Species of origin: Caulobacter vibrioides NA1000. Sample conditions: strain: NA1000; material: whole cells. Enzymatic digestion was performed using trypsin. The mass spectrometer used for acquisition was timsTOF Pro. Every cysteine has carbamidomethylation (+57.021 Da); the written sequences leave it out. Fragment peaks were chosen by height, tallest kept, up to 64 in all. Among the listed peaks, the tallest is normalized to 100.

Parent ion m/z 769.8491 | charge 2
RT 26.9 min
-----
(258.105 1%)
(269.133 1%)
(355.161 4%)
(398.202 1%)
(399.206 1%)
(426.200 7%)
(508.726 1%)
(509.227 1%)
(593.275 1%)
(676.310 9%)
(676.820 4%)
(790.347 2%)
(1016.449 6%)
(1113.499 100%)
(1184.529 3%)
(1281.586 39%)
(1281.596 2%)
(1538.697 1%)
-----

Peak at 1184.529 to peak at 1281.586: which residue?
A gap of 97.057 fits proline (P), residue mass 97.053.

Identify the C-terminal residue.
Residue: arginine (R).

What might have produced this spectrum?
DAAPAPPENPMSADR (0.99)

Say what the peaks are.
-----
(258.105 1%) b_3+
(269.133 1%) ?
(355.161 4%) b_4+
(398.202 1%) a_5+
(399.206 1%) ?
(426.200 7%) b_5+
(508.726 1%) y_9++
(509.227 1%) y_9++ iso1
(593.275 1%) ?
(676.310 9%) y_6+
(676.820 4%) y_13++
(790.347 2%) y_7+
(1016.449 6%) y_9+
(1113.499 100%) y_10+
(1184.529 3%) y_11+
(1281.586 39%) y_12+
(1281.596 2%) ?
(1538.697 1%) precursor+
-----

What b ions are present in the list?
b3, b4 and b5.

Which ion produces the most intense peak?
Ion: y_10+. m/z: 1113.499. Corresponds to the last 10 residues (PPENPMSADR), charge 1+.